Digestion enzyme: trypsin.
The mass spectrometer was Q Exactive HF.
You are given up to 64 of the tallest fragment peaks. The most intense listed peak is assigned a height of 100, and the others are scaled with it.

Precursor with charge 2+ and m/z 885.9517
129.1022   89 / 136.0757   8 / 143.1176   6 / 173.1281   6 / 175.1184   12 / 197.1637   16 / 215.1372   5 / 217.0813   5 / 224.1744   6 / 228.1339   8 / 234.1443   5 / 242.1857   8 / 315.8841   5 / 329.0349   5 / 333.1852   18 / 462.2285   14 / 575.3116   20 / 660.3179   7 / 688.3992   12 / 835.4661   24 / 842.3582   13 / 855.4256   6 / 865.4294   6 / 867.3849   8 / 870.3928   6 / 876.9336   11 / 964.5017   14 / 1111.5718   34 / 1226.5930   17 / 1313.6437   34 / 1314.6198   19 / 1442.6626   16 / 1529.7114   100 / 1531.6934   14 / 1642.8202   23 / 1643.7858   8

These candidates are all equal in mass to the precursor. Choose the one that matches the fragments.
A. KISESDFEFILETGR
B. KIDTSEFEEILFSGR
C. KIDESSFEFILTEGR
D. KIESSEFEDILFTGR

A.

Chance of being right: 99%
Fragment annotation:
- y1, 175.12
- int(SE), 217.08
- b2-H2O, 224.17
- b2, 242.19
- y3, 333.19
- y4, 462.23
- y5, 575.31
- b6, 660.32
- y6, 688.40
- y7, 835.47
- p-H2O++, 876.93
- y8, 964.50
- y9, 1111.57
- y10, 1226.59
- y11, 1313.64
- y12, 1442.66
- y13, 1529.71
- y14, 1642.82